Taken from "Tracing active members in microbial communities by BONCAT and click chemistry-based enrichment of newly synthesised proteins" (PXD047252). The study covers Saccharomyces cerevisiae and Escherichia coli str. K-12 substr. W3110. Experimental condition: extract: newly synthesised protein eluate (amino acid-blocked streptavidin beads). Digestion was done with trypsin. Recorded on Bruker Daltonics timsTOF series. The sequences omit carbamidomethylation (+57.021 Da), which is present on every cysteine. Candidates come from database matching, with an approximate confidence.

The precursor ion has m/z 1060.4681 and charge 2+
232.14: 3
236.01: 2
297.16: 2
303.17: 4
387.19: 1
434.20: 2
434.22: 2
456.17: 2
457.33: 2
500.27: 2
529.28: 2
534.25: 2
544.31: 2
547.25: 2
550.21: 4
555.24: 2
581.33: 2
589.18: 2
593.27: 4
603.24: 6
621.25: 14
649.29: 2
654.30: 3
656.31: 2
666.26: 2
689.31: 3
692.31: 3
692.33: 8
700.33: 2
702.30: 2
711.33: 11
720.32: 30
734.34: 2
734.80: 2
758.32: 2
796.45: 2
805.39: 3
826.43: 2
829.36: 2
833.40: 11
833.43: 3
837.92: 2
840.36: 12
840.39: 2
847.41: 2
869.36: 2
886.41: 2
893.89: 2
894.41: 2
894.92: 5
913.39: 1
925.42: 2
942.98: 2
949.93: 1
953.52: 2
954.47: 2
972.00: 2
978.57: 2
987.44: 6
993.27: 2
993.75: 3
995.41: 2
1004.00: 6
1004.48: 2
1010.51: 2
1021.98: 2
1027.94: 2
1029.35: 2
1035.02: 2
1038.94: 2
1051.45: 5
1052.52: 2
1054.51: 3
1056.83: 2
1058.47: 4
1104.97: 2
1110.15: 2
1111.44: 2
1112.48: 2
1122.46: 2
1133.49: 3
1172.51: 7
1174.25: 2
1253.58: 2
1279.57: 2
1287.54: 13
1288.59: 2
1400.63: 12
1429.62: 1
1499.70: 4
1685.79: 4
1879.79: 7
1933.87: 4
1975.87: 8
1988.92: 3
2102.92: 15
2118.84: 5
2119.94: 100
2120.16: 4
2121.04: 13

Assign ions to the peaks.
  2119.94 parent
  720.32 b7
  621.25 b6
  1287.54 y12
  1400.63 y13
  840.36 y8
  833.40 b8
  711.33 y7
  1172.51 y11
  603.24 b6-H2O
  987.44 y9
  1051.45 parent-H2O(2+)
  550.21 b5
  303.17 y3
  1933.87 y18
  1499.70 y14
  1058.47 y10
  692.31 y13-NH3(2+)
  232.14 y2
  654.30 y6
  702.30 b7-H2O
  893.89 y17(2+)
  434.22 y4

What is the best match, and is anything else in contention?
ADFTDAVIDNAFEGGYMAGR
Estimated confidence: secure
Next best: none

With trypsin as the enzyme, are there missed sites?
None present.

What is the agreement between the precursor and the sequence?
That is an error of -4.7 ppm, since the calculated m/z is 1060.4731.

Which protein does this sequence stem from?
HTH-type transcriptional repressor PurR (purR, P0ACP8, Escherichia coli), residues 152 to 171.

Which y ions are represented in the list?
y2, y3, y4, y6, y7, y8, y9, y10, y11, y12, y13, y14, y17 and y18.